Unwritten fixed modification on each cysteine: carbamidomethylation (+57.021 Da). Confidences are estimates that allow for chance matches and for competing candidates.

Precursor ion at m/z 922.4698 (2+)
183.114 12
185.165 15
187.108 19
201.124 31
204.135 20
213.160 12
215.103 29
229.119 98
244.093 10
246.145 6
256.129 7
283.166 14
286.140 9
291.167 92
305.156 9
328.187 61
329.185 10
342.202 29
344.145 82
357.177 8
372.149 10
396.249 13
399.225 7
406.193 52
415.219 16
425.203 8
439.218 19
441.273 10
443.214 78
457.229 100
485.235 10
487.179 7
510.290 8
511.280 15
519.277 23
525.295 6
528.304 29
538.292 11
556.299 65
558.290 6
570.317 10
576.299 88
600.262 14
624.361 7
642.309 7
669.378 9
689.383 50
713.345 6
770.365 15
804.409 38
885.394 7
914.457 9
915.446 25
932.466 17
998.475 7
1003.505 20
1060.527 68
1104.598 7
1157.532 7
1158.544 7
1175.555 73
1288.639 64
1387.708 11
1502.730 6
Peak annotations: no assignments
Proposed sequence: unassigned
Neutral mass: 1842.925 Da

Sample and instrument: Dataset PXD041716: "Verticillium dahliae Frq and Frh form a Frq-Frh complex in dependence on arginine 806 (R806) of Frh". Organism: Verticillium dahliae JR2. Sample details: strain: JR2; material: mycelium; medium: simulated xylem medium (liquid); time: 2 days. The protease here was trypsin. MS instrument: Q Exactive HF | fragmentation: HCD.